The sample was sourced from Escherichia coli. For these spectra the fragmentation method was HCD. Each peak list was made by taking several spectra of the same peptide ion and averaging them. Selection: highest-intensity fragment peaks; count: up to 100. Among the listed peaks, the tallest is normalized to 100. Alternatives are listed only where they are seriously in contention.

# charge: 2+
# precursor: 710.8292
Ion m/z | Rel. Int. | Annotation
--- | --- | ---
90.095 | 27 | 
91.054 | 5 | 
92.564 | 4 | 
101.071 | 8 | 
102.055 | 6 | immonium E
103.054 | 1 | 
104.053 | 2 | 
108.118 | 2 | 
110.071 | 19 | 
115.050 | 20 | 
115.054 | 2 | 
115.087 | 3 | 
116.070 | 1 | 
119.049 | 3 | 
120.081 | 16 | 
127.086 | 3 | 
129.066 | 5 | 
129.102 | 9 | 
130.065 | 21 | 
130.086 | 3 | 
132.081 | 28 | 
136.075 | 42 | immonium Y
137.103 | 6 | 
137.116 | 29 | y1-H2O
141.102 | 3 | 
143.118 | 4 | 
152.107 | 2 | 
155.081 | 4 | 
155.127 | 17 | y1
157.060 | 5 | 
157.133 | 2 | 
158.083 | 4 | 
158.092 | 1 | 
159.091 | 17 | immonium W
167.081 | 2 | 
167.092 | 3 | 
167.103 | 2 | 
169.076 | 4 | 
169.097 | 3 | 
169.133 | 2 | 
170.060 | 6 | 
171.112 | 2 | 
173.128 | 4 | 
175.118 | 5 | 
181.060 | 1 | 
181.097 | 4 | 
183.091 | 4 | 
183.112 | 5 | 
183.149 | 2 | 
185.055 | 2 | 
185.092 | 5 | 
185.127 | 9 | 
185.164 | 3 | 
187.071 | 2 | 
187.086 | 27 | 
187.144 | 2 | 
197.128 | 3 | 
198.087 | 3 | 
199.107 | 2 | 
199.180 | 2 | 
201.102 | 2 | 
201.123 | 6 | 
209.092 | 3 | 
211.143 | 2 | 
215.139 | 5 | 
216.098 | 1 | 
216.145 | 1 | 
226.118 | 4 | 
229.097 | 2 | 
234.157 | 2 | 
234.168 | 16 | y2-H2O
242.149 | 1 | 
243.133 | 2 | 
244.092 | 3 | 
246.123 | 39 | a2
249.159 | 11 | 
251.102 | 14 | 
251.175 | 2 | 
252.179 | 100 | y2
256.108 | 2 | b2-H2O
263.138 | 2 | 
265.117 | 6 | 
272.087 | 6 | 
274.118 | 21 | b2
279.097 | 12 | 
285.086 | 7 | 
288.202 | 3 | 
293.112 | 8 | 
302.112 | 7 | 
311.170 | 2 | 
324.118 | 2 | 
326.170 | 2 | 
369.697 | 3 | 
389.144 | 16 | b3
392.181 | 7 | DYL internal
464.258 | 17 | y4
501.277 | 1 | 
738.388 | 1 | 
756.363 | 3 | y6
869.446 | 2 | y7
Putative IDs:
  SWDYLYEPDPK[+8.0142]	0.99
Modified residues: a heavy SILAC label on K11; Bond coverage: 7 of 10; Protein: ATP synthase gamma chain (atpG, P0ABA6); Organism: Escherichia coli